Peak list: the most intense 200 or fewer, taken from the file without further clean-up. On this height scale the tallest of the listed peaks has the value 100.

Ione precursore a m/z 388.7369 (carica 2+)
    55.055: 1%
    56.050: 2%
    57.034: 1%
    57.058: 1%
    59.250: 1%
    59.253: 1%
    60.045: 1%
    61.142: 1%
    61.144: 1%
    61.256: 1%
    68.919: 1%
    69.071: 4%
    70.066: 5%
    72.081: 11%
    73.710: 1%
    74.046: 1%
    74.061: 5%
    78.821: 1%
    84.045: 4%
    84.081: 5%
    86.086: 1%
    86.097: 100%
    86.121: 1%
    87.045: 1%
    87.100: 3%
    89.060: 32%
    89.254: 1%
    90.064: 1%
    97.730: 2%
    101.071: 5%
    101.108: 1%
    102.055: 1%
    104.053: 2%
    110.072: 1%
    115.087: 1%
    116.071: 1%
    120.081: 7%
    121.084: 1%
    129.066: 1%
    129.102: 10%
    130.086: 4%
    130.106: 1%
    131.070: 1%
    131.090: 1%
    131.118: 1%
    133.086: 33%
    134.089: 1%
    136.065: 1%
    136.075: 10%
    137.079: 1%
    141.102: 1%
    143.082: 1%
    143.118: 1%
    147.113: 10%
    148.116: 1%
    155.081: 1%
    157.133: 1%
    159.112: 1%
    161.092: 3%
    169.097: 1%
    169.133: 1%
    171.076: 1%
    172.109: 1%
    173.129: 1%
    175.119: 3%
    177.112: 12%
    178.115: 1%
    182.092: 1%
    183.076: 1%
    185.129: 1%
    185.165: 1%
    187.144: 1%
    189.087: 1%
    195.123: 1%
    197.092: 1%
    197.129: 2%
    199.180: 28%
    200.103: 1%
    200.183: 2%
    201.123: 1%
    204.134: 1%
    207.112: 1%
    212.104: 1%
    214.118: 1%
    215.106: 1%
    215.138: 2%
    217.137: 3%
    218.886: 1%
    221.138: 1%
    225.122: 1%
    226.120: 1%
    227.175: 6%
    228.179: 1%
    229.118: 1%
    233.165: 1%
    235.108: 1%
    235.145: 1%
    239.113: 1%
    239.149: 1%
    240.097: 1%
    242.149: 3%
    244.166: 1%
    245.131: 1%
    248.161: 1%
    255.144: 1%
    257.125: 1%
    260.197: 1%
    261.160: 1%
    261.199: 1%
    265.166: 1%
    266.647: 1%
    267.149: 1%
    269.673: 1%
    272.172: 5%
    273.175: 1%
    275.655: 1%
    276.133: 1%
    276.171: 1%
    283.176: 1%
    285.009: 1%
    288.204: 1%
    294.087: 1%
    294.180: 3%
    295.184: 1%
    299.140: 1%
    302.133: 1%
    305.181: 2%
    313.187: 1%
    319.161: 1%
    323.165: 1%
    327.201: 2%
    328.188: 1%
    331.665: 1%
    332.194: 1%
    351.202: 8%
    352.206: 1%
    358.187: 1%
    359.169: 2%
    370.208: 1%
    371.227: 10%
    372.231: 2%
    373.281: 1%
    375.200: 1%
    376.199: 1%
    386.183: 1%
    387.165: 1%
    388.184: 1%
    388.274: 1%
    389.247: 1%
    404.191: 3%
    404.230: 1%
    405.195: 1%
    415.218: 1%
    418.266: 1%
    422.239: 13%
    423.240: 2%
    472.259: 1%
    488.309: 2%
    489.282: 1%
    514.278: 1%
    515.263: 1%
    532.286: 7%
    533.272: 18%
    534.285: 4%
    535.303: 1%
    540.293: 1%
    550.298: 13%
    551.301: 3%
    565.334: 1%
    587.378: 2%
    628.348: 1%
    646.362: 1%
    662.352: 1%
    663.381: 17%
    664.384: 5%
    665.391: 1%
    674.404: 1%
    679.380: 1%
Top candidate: ILQAGFK
Probability correct: 0.99
Other candidates: nothing close
PTMs: none
Elemental formula: C37H61N9O9
Bonds covered: 6 of 6
Protein: Microtubule-associated protein RP/EB family member 1 (Mapre1, Q61166)
Residues: 77-83
Observed mass: 775.459 Da
Fragment annotation:
m/z 84.045: Q-NH3 immonium
m/z 84.081: K-NH3 immonium
m/z 86.097: L/I immonium
m/z 87.100: L/I immonium iso1
m/z 101.071: Q immonium
m/z 101.108: K immonium
m/z 120.081: F immonium
m/z 121.084: F immonium iso1
m/z 129.066: int. AG
m/z 129.102: y(1)-H2O
m/z 130.086: y(1)-NH3
m/z 130.106: y(1)-H2O iso1
m/z 131.090: y(1)-NH3 iso1
m/z 147.113: y(1)
m/z 148.116: y(1) iso1
m/z 172.109: int. QA-CO
m/z 199.180: a(2)
m/z 200.103: int. QA
m/z 200.183: a(2) iso1
m/z 227.175: b(2)
m/z 228.179: b(2) iso1
m/z 242.149: int. LQ
m/z 257.125: int. QAG
m/z 275.655: y(5)(2+)
m/z 276.133: int. AGF
m/z 276.171: y(2)-H2O
m/z 294.180: y(2)
m/z 295.184: y(2) iso1
m/z 313.187: int. LQA
m/z 332.194: y(6)(2+)
m/z 351.202: y(3)
m/z 352.206: y(3) iso1
m/z 370.208: int. LQAG
m/z 404.191: int. QAGF
m/z 404.230: y(4)-H2O
m/z 405.195: int. QAGF iso1
m/z 422.239: y(4)
m/z 423.240: y(4) iso1
m/z 533.272: y(5)-NH3
m/z 550.298: y(5)
m/z 551.301: y(5) iso1
m/z 663.381: y(6)
m/z 664.384: y(6) iso1
m/z 665.391: y(6) iso2

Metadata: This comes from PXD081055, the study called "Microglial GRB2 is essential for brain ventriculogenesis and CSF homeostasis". Source organism: Mus musculus. Conditions of this sample: material: whole brain; genotype: microglia-specific Grb2 knockout (Cx3cr1-Cre Grb2 fl/fl); health: hydrocephalus. Protease for the digest: trypsin. The fragmentation method was HCD, and the measurements were made on Q Exactive Plus.